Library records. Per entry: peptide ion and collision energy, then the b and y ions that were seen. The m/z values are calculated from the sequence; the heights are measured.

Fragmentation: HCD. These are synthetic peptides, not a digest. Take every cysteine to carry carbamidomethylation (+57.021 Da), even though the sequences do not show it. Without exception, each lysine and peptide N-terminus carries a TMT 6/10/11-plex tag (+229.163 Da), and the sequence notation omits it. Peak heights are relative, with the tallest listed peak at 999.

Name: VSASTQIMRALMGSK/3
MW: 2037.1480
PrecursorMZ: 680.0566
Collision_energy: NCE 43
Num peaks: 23
329.24 659 b1
376.28 999 y1
416.27 280 b2
418.25 30 y6^2+
463.31 170 y2
487.31 260 b3
496.30 30 y7^2+
520.33 480 y3
574.34 270 b4
602.34 110 b9^2+
618.36 30 y9^2+
637.86 30 b10^2+
651.37 350 y4
675.39 200 b5
682.39 50 y10^2+
694.40 60 b11^2+
764.45 160 y5
776.43 60 y12^2+
803.45 430 b6
835.49 170 y6
855.47 140 y14^2+
916.53 160 b7
1047.57 50 b8

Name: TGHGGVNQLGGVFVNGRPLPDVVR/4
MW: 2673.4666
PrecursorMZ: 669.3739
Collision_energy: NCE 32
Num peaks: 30
175.12 50 y1
263.15 30 b3^2+
291.66 50 b4^2+
320.17 240 b5^2+
369.71 140 b6^2+
373.26 100 y3
388.24 20 b2
426.73 270 b7^2+
490.76 579 b8^2+
525.30 110 b3
547.30 130 b9^2+
561.82 20 y10^2+
575.81 40 b10^2+
582.32 20 b4
585.34 10 y5
604.32 40 b11^2+
611.36 30 y11^2+
639.34 50 b5
653.86 20 b12^2+
684.89 110 y12^2+
734.43 30 y13^2+
738.41 80 b6
762.94 140 y14^2+
791.45 999 y15^2+
795.47 40 y7
847.99 370 y16^2+
852.45 50 b7
912.02 110 y17^2+
969.04 120 y18^2+
980.51 10 b8

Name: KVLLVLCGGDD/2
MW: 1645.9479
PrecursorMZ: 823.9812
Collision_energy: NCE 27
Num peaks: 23
249.07 50 y2
306.09 10 y3
363.11 70 y4
506.37 679 b5^2+
523.15 410 y5
562.91 679 b6^2+
587.43 60 b1
636.23 270 y6
642.93 699 b7^2+
671.44 300 b8^2+
686.50 80 b2
699.95 310 b9^2+
735.30 70 y7
757.46 999 b10^2+
799.58 120 b3
848.38 40 y8
912.66 200 b4
961.47 10 y9
1011.73 340 b5
1060.53 10 y10
1124.82 280 b6
1284.85 40 b7
1341.87 10 b8

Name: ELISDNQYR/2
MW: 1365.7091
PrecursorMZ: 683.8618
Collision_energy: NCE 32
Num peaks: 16
175.12 300 y1
338.18 70 y2
359.21 430 b1
466.24 40 y3
472.30 340 b2
580.28 999 y4
585.38 390 b3
672.41 120 b4
695.31 50 y5
782.34 220 y6
787.44 799 b5
895.43 230 y7
901.48 150 b6
1008.51 380 y8
1029.54 250 b7
1192.60 130 b8

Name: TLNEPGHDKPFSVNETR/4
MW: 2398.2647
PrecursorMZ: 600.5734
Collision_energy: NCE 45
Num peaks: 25
175.12 539 y1
276.17 579 y2
331.22 739 b1
405.21 40 y3
444.30 699 b2
475.24 10 y8^2+
484.27 20 b9^3+
489.76 30 b7^2+
519.25 120 y4
547.28 80 b8^2+
558.34 999 b3
565.65 10 b11^3+
618.32 80 y5
653.87 300 y9^2+
687.39 729 b4
705.35 230 y6
711.38 150 y10^2+
779.91 40 y11^2+
784.44 120 b5
808.42 50 y12^2+
841.46 270 b6
852.42 180 y7
856.95 30 y13^2+
949.47 599 y8
1093.55 40 b8

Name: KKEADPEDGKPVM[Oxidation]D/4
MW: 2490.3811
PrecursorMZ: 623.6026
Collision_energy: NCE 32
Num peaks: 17
281.08 140 y2
358.58 10 b3^3+
380.15 10 y3
420.60 999 b5^3+
477.20 140 y4
495.97 60 b7^3+
534.31 70 b8^3+
616.81 10 y9^2+
630.40 310 b5^2+
672.40 579 b10^3+
704.75 10 b11^3+
737.78 140 b12^3+
743.45 20 b7^2+
800.96 40 b8^2+
829.47 10 b9^2+
891.48 20 y6
1232.60 40 y9

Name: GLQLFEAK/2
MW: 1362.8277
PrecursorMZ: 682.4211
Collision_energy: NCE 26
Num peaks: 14
287.19 270 b1
376.28 450 y1
400.28 619 b2
447.31 999 y2
528.33 809 b3
576.36 539 y3
641.42 729 b4
723.42 849 y4
788.49 400 b5
836.51 519 y5
917.53 709 b6
964.57 370 y6
988.57 270 b7
1077.65 100 y7

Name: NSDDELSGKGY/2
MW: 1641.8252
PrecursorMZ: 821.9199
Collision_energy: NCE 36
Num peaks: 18
344.21 340 b1
431.25 110 b2
546.27 599 b3
596.36 150 y3
653.38 340 y4
661.30 999 b4
702.87 260 b9^2+
731.38 170 b10^2+
740.41 809 y5
790.34 579 b5
853.50 280 y6
903.43 370 b6
982.54 440 y7
990.46 200 b7
1047.48 150 b8
1097.57 320 y8
1212.59 90 y9
1299.63 150 y10